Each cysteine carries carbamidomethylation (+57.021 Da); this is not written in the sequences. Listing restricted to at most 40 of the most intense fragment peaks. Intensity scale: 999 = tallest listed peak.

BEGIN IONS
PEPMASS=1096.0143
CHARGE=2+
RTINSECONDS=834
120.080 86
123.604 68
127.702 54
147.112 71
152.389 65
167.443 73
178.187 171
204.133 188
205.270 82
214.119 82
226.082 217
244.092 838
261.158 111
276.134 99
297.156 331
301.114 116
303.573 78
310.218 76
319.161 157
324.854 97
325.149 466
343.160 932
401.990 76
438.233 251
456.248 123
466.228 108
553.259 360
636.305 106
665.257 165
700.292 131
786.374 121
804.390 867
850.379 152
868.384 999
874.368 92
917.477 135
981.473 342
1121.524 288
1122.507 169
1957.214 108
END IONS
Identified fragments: 120.080 is F immonium, 147.112 is y(1), 204.133 is y(2), 214.119 is int. NV, 226.082 is b(2)-H2O, 244.092 is b(2), 261.158 is int. IF, 276.134 is int. FQ, 319.161 is y(3), 325.149 is b(3)-H2O, 343.160 is b(3), 438.233 is b(4)-H2O, 456.248 is b(4), 466.228 is y(4), 553.259 is y(5), 665.257 is int. PAM[Oxidation]SFD, 700.292 is y(6), 804.390 is y(8)-CH4SO, 850.379 is y(8)-H2O, 868.384 is y(8), 981.473 is y(9), 1121.524 is y(11)-CH4SO
Leading candidate: ENVIFFQQGM[Oxidation]LPAM[Oxidation]SFDGK
Confidence: 99%
Formula: C98H147N23O30S2; Calculated monoisotopic mass: 2190.0126 Da; Error: +0.7 ppm; Bond coverage: 11 of 18; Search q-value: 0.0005; Measured neutral mass: 2190.014 Da

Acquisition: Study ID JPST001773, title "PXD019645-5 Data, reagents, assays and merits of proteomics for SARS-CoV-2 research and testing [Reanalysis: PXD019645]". Deep-scale proteomes of cell line models used in SARS-CoV-2 research (Calu-3, Caco-2, ACE2-transfected A549, Vero E6) and proteome changes upon viral infection of Vero E6 cells, reanalysed here. Digestion was done with trypsin. Acquisition instrument: Orbitrap Fusion Lumos.